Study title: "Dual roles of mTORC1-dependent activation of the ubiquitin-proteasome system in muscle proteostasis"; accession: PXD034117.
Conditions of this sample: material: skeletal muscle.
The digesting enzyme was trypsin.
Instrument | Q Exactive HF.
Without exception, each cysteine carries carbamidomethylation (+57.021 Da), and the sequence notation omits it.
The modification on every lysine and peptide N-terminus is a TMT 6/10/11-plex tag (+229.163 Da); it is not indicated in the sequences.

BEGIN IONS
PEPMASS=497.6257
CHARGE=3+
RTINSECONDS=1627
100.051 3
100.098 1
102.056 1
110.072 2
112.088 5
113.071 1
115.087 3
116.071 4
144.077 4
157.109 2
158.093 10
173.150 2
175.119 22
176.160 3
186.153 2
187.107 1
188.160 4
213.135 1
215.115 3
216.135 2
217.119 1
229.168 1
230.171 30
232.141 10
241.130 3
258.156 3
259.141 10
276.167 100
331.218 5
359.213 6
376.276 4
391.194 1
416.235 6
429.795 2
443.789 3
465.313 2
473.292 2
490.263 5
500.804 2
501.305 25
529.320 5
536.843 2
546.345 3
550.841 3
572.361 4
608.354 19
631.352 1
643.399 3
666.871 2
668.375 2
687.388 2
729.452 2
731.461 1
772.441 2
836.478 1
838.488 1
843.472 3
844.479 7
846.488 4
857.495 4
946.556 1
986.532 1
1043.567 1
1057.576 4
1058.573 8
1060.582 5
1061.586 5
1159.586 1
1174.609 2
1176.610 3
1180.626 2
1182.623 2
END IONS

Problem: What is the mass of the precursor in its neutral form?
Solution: 1489.855 Da, from (m/z − 1.00728) × 3.

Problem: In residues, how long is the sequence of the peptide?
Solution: 9 residues in total.

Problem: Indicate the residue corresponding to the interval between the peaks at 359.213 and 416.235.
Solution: A gap of 57.022 fits glycine (G), residue mass 57.021.

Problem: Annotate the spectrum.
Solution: 175.119 [y1]; 276.167 [y2]; 391.194 [y3]; 490.263 [y4]; 359.213 [b1]; 416.235 [b2]; 529.320 [b3]; 443.789 [b4^2+]; 501.305 [b5^2+]; 550.841 [b6^2+]; 608.354 [b7^2+]; 157.109 [y1-H2O]; 158.093 [y1-NH3]; 258.156 [y2-H2O]; 259.141 [y2-NH3]; 331.218 [a1]; 473.292 [internal KD]; 572.361 [internal KDV]; 643.399 [internal GLKD]; 687.388 [internal KDVD]; 102.056 [E immonium]; 112.088 [R-NH3 immonium]; 230.171 [tag ion]

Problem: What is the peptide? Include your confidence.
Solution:
- EGLKDVDTR: 99%

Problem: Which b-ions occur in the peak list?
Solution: b1, b2, b3, b4, b5, b6 and b7.